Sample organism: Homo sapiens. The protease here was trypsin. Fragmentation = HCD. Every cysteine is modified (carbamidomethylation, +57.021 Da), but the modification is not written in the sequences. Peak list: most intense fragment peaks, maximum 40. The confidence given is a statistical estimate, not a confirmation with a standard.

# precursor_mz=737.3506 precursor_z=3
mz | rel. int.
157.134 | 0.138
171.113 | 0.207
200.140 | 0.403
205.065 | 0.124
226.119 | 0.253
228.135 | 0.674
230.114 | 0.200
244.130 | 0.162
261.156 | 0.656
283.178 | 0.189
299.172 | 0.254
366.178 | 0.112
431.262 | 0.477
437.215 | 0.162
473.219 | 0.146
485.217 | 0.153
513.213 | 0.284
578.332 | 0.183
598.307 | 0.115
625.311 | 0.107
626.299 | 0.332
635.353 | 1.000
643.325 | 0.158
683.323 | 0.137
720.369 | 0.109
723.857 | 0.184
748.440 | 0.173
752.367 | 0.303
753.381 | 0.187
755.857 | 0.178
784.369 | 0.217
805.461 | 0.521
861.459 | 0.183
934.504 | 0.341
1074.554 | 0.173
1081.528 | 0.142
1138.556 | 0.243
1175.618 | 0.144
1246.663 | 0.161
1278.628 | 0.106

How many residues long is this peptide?
Residue count: 23.

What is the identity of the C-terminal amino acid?
K, that is, lysine.

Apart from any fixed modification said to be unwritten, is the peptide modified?
Yes; oxidation on M12 and oxidation on M14.

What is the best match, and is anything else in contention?
GIGMGNIGPAGM(+15.99)GM(+15.99)EGIGFGINK (prob. 0.99)

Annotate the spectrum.
261.156 → y2
431.262 → y4
578.332 → y5
635.353 → y6
748.440 → y7
805.461 → y8
934.504 → y9
1081.528 → y10
1138.556 → y11
755.857 → y15(2+)
784.369 → y16(2+)
171.113 → b2
228.135 → b3
643.325 → b7
244.130 → y2-17
1074.554 → y11-64
723.857 → y15-64(2+)
752.367 → y16-64(2+)
513.213 → b6-17
625.311 → b7-18
626.299 → b7-17
683.323 → b8-17
200.140 → a3
205.065 → GM(+15.99) internal
226.119 → GPA internal

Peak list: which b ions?
b2, b3 and b7.

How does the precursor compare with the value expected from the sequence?
Calculation gives m/z 737.3516, hence an error of -1.4 ppm.

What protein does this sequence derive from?
Heterogeneous nuclear ribonucleoprotein M (HNRNPM, P52272), residues 323 to 345.